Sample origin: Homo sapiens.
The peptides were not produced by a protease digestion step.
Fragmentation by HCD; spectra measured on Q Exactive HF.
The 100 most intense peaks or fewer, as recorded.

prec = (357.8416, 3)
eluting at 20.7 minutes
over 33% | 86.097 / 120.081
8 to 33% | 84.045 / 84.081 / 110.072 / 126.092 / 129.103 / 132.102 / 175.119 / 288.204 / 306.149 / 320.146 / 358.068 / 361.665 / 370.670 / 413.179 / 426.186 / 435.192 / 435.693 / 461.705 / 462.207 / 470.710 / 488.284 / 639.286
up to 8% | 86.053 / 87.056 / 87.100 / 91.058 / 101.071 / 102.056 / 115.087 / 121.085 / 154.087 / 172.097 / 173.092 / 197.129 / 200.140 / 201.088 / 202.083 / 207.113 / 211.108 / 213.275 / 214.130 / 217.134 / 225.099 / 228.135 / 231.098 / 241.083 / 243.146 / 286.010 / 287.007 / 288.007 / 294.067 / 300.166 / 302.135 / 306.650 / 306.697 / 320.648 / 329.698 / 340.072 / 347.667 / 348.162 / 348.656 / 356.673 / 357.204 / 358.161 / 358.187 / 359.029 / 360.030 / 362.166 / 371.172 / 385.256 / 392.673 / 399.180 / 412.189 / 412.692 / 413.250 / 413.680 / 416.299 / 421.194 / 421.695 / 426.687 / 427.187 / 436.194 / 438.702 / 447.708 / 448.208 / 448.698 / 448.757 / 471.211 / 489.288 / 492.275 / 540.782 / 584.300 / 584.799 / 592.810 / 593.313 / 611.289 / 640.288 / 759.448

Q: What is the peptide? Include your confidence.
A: SEREHTEAL, 95%

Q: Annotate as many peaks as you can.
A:
* 84.045 = immonium E-H2O
* 86.097 = immonium L/I
* 87.100 = immonium L/I 13C
* 102.056 = immonium E
* 110.072 = immonium H
* 132.102 = y1
* 173.092 = int(EA-CO)
* 201.088 = int(EA)
* 231.098 = int(TE)
* 302.135 = int(TEA)
* 320.146 = b5 2+
* 320.648 = b5 2+ 13C
* 361.665 = b6-H2O 2+
* 362.166 = b6-H2O 2+ 13C
* 370.670 = b6 2+
* 371.172 = b6 2+ 13C
* 426.186 = b7-H2O 2+
* 426.687 = b7-H2O 2+ 13C
* 427.187 = b7-H2O 2+ 13C2
* 435.192 = b7 2+
* 435.693 = b7 2+ 13C
* 436.194 = b7 2+ 13C2
* 461.705 = b8-H2O 2+
* 462.207 = b8-H2O 2+ 13C
* 470.710 = b8 2+
* 471.211 = b8 2+ 13C
* 611.289 = a5
* 639.286 = b5
* 640.288 = b5 13C

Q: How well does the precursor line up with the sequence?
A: Calculated m/z: 357.8404; error: +3.5 ppm.